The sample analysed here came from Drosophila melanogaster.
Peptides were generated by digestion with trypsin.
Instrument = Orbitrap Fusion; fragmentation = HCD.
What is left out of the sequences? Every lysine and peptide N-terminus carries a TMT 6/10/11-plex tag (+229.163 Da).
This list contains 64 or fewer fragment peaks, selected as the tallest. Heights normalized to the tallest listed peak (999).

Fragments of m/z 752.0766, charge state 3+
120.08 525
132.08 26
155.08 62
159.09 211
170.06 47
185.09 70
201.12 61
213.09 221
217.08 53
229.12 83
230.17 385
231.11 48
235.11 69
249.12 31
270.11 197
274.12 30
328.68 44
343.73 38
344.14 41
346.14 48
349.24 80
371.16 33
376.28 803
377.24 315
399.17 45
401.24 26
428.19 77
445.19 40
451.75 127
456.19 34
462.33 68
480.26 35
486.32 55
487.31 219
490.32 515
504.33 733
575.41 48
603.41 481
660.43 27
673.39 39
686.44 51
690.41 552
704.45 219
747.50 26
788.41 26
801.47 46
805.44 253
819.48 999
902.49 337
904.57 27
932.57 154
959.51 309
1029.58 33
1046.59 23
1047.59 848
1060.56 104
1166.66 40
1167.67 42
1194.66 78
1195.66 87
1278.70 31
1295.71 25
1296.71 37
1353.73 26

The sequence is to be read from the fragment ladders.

Neutral precursor mass: 2253.208 Da, from m/z 752.0766 at charge 3+.

We read the y series from the C-terminus, starting from water plus a proton (19.018):
y1 376.28: +357.26 = K(+229.16)
y2 504.33: +128.05 = Q
y3 690.41: +186.08 = W
y4 805.44: +115.03 = D
y5 902.49: +97.05 = P
y6 959.51: +57.02 = G
y7 1060.56: +101.05 = T
Whole peptide (MH+) minus the last y ion: 1193.66 = a gap of unknown composition

Series: b; read from: N-terminus; start: a proton (1.007):
b1 377.24: +376.23 = F with the terminal +229.16
b2 490.32: +113.08 = L/I
b3 603.41: +113.09 = L/I
b4 704.45: +101.04 = T
b5 819.48: +115.03 = D
b6 932.57: +113.09 = L/I
b7 1047.59: +115.02 = D
b8 1194.66: +147.07 = F
b9 1295.71: +101.05 = T

Match = FLLTDLDFTGPDWQK, mass (calc.) = 2253.209 Da. Caveat: nothing in these steps tells L from I.

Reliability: high, 99%
Fragment annotation: {"120.08": "imm F", "155.08": "internal GP", "159.09": "imm W", "185.09": "internal PD-CO", "201.12": "internal DL-CO", "213.09": "internal PD", "217.08": "internal TD", "229.12": "internal DL", "230.17": "tag ion", "231.11": "internal FT-H2O", "249.12": "internal FT", "270.11": "internal GPD", "344.14": "internal DLD", "349.24": "a1+", "371.16": "internal TGPD", "376.28": "y1+", "377.24": "b1+", "399.17": "internal PDW", "445.19": "internal TDLD", "451.75": "y5++", "456.19": "internal GPDW", "462.33": "a2+", "480.26": "y6++", "486.32": "y2-H2O+", "487.31": "y2-NH3+", "490.32": "b2+", "504.33": "y2+", "575.41": "a3+", "603.41": "b3+", "673.39": "y3-NH3+", "686.44": "b4-H2O+", "690.41": "y3+", "704.45": "b4+", "788.41": "y4-NH3+", "801.47": "b5-H2O+", "805.44": "y4+", "819.48": "b5+", "902.49": "y5+", "904.57": "a6+", "932.57": "b6+", "959.51": "y6+", "1029.58": "b7-H2O+", "1047.59": "b7+", "1060.56": "y7+", "1166.66": "a8+", "1167.67": "a8+ 13C", "1194.66": "b8+", "1195.66": "b8+ 13C", "1295.71": "b9+", "1296.71": "b9+ 13C"}